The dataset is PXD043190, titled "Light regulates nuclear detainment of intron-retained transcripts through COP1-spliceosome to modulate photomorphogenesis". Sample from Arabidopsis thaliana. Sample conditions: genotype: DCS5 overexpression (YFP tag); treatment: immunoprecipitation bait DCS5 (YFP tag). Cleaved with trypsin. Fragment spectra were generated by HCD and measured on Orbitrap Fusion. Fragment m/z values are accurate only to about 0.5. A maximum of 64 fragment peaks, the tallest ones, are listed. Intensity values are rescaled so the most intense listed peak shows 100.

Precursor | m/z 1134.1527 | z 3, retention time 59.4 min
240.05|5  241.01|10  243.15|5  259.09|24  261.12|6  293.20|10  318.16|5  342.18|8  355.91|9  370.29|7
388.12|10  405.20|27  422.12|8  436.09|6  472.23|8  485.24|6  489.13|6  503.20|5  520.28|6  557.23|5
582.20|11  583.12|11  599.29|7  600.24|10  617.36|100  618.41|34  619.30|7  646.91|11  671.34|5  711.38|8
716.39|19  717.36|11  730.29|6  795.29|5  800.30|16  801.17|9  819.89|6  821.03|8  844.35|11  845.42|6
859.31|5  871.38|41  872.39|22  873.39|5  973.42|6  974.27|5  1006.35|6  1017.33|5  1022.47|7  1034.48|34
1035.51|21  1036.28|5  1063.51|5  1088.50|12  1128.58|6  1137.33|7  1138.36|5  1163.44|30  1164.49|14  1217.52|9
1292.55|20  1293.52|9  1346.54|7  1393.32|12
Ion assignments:
261.12 → y2
318.16 → y3
405.20 → y4
520.28 → y5
617.36 → y6
716.39 → y7
973.42 → y9
1088.50 → y10
1217.52 → y11
1346.54 → y12
819.89 → y14++
557.23 → b5
671.34 → b6
800.30 → b7
871.38 → b8
436.09 → b8++
1034.48 → b9
1163.44 → b10
582.20 → b10++
1292.55 → b11
646.91 → b11++
711.38 → b12++
243.15 → y2-H2O
388.12 → y4-NH3
503.20 → y5-NH3
599.29 → y6-H2O
600.24 → y6-NH3
1017.33 → b9-NH3
844.35 → y8 or y21+++
618.41 → y6 isotope
717.36 → y7 isotope
801.17 → b7 isotope
872.39 → b8 isotope
974.27 → y9 isotope
1035.51 → b9 isotope
1164.49 → b10 isotope
1293.52 → b11 isotope
Match: [+42.0106]-GDARDNEAYEEELLDYEEEDEKVPDSGNK
P(correct): 99%
Elemental formula: C141H210N36O62 | Theoretical neutral mass: 3399.4386 Da | Precursor error: -0.7 ppm | Bond coverage: 19 of 28 | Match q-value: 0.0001 | Order not fixed by the main ion series: G1-D5, L13-D15, Y16-E17, E21-K22, N28-K29